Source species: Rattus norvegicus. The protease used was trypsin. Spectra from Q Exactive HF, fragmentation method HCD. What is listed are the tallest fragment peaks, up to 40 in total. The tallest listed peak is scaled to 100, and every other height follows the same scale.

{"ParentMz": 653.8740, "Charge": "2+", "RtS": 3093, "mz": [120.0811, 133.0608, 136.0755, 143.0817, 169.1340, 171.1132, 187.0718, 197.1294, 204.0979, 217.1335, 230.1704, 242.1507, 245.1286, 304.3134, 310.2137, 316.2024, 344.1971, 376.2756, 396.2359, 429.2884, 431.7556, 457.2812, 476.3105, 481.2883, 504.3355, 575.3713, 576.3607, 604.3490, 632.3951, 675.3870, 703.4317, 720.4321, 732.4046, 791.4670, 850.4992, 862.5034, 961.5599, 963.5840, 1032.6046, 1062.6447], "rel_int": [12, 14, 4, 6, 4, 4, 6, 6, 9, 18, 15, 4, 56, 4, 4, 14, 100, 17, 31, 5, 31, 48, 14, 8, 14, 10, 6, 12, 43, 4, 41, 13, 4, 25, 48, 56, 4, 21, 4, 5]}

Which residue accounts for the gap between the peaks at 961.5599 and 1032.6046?
They sit 71.0447 apart, and that matches alanine (A) (residue mass 71.0371).

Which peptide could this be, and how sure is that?
[+229.1629]-FVPFAAVAAAN (prob. 99%)

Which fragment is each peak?
120.0811 is imm. F; 133.0608 is y1; 187.0718 is y2-NH3; 204.0979 is y2; 230.1704 is whole tag; 242.1507 is int(AAV); 344.1971 is int(VPF); 476.3105 is b2; 720.4321 is b4; 791.4670 is b5; 862.5034 is b6; 961.5599 is b7; 1032.6046 is b8

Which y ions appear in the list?
y1 and y2.

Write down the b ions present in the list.
b2, b4, b5, b6, b7 and b8.

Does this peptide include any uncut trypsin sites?
There are none.